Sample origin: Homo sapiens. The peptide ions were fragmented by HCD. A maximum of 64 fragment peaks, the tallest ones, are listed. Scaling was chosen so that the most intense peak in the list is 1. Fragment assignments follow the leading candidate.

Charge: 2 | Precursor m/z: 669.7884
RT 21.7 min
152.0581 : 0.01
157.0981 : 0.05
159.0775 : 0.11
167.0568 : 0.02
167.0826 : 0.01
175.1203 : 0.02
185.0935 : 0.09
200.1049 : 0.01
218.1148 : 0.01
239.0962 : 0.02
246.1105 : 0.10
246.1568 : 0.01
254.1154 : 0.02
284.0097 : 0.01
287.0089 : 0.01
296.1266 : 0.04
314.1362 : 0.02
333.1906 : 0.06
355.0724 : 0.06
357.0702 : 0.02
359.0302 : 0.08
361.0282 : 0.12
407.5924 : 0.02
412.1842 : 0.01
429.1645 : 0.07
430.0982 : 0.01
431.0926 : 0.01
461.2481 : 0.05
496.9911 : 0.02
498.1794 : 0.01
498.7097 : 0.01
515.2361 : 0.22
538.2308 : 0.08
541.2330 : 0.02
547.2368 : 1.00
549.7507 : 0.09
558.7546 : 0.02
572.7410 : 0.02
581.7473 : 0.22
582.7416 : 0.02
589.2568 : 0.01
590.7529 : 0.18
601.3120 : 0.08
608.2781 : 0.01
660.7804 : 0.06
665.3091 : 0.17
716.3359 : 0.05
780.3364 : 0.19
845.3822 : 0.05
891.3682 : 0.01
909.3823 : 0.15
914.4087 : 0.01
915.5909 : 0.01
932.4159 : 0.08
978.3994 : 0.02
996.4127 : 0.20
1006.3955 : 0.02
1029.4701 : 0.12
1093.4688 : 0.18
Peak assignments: y10²⁺ at 547.2368, y10-CH4SO²⁺ at 515.2361, y11-H2O²⁺ at 581.7473, y9 at 996.4127, y7 at 780.3364, y10 at 1093.4688, y11²⁺ at 590.7529, y6 at 665.3091, y8 at 909.3823, y10-CH4SO at 1029.4701, b2 at 159.0775, b3 at 246.1105, int(SP) at 185.0935, y10-H2O²⁺ at 538.2308, y6-CH4SO at 601.3120, y9-CH4SO at 932.4159, int(PSED) at 429.1645, parent-H2O²⁺ at 660.7804, y3 at 333.1906, y7-CH4SO at 716.3359, int(SP-CO) at 157.0981, y4 at 461.2481, y8-CH4SO at 845.3822, int(PSE-H2O) at 296.1266, y1 at 175.1203, y11-CH4SO²⁺ at 558.7546, y9-H2O at 978.3994, b6-H2O at 541.2330, int(PSE) at 314.1362, y2 at 246.1568, y8-H2O at 891.3682, y9²⁺ at 498.7097, a3 at 218.1148, int(SP-H2O) at 167.0826, b5-H2O at 412.1842
Likeliest peptide: TGSPSEDGM[+15.9949]QSAR
Conf.: firm
Modified residues: oxidation on M9
Elemental formula: C50H83N17O24S
Monoisotopic mass: 1337.5518 Da
Bonds covered: 10 of 12
From protein: Periodic tryptophan protein 1 homolog (PWP1, Q13610)
Observed mass: 1337.562 Da
Stretches of unproven order: T1-G2, G8-M9